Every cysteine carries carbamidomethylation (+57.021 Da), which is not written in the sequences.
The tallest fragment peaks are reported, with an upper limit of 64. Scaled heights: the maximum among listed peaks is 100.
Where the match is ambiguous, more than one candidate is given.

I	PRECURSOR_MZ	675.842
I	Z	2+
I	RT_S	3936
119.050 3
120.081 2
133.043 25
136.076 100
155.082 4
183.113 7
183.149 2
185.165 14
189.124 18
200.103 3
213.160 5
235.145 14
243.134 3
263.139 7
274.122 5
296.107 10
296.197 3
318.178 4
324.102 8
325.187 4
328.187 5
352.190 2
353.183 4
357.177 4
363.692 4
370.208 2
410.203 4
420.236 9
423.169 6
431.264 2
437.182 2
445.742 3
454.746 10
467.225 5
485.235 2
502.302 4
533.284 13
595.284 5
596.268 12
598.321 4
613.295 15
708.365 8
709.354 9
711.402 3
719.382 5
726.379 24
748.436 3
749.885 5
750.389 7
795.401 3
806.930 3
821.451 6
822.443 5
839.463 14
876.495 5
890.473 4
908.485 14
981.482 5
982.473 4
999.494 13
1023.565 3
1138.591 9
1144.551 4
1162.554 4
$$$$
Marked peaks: 133.04 imm(C(cam)), 136.08 imm(Y), 189.12 y2, 200.10 b2, 235.15 YV-CO internal, 243.13 EI internal, 263.14 YV internal, 274.12 LC internal, 296.11 CY-CO internal, 324.10 CY internal, 352.19 y3, 353.18 b4-NH3, 357.18 LGGE internal, 370.21 b4, 410.20 b5-NH3, 423.17 CYV internal, 437.18 LCY internal, 467.23 b6-NH3, 595.28 b7-H2O, 596.27 b7-NH3, 613.30 b7, 708.37 b8-H2O, 709.35 b8-NH3, 726.38 b8, 821.45 b9-H2O, 822.44 b9-NH3, 839.46 b9, 982.47 b10-NH3, 999.49 b10, 1144.55 b11-H2O, 1162.55 b11
Interpretation: QAGLGGEILCYVA (prob. 99%)
PTMs: only the fixed ones
Elemental formula: C59H95N15O19S
Monoisotopic mass: 1349.6649 Da
Taxon: Photorhabdus laumondii
Precursor neutral mass: 1349.669 Da
Order not fixed by the main ion series: Q1-A2, G3-L4, G5-E7, V12-A13
Another precursor seems to contribute: IVDFGAFVAIGGGK, charge 2, m/z 675.88; its peaks: 213.16 b2, 318.18 y4, 328.19 b3, 431.26 y5, 502.30 y6, 748.44 y8, 750.39 b7, 876.50 y10, 1023.57 y11, 1138.59 y12

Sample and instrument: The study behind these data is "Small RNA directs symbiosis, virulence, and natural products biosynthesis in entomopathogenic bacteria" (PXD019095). Organism(s): Photorhabdus laumondii. Proteolysis was carried out with trypsin. The instrument in this experiment was Q Exactive.